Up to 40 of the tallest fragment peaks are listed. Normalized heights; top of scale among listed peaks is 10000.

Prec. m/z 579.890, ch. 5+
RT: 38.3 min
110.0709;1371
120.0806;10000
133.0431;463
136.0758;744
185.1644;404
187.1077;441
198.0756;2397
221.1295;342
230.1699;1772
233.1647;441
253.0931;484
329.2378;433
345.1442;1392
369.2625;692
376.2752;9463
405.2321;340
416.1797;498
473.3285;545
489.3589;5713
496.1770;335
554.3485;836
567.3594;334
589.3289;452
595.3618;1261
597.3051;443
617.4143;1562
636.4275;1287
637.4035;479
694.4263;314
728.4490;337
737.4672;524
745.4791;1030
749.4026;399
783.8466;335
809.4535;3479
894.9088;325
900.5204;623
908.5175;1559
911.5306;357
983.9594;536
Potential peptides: {"LVRPEVDVM[+15.9949]C[+57.0215]TAFHDNEETFLK[+229.1629]": "more likely than not, 80%", "LVRPEVDVMC[+57.0215]TAFH[+15.9949]DNEETFLK[+229.1629]": "less likely, 10%"}
Source protein: Albumin (ALB, P02768)
Position in protein: 139-160
Peaks accounted for, assuming the first:
110.0709;1371 (imm(H))
120.0806;10000 (imm(F))
133.0431;463 (imm(C(cam)))
136.0758;744 (none)
185.1644;404 (a2+)
187.1077;441 (none)
198.0756;2397 (none)
221.1295;342 (none)
230.1699;1772 (intact tag)
233.1647;441 (none)
253.0931;484 (int. HD)
329.2378;433 (none)
345.1442;1392 (none)
369.2625;692 (b3+)
376.2752;9463 (y1+)
405.2321;340 (b7++)
416.1797;498 (none)
473.3285;545 (none)
489.3589;5713 (y2+)
496.1770;335 (int. HDNE)
554.3485;836 (none)
567.3594;334 (a5+)
589.3289;452 (none)
595.3618;1261 (b5+)
597.3051;443 (none)
617.4143;1562 (none)
636.4275;1287 (y3+)
637.4035;479 (none)
694.4263;314 (b6+)
728.4490;337 (none)
737.4672;524 (y4+)
745.4791;1030 (none)
749.4026;399 (none)
783.8466;335 (none)
809.4535;3479 (b7+)
894.9088;325 (none)
900.5204;623 (none)
908.5175;1559 (b8+)
911.5306;357 (none)
983.9594;536 (none)

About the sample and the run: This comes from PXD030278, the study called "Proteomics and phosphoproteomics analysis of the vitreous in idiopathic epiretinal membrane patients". Taxon: Homo sapiens. Experimental condition: material: vitreous humor. Cleavage enzyme: trypsin. The measurements used Orbitrap Exploris 480 as the mass spectrometer and HCD for fragmentation.